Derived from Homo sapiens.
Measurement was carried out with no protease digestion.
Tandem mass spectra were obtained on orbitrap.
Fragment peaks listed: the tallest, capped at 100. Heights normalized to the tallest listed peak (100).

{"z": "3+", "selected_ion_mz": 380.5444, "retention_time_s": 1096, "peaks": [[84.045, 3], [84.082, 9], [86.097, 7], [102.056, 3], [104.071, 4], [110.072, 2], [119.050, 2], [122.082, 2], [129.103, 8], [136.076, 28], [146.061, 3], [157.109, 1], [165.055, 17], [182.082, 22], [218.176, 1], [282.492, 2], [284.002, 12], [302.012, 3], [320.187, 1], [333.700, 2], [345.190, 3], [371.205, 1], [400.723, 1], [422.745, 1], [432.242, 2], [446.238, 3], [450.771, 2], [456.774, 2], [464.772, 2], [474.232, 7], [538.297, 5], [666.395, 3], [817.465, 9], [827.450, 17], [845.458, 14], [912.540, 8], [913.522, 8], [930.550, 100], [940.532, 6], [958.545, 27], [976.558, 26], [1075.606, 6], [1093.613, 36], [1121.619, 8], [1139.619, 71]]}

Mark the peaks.
930.55	a8
1139.62	precursor
136.08	imm(Y)
958.55	b8
182.08	y1
827.45	b7-H2O
845.46	b7
817.47	a7
84.08	imm(K-NH3)
86.10	imm(L/I)
474.23	b4
940.53	b8-H2O
538.30	y4
345.19	b3
102.06	imm(E)
446.24	a4
666.40	y5
84.05	imm(E-H2O)
333.70	y5++
371.21	b6-NH3++

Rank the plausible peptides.
RTSEKRSLY (99%)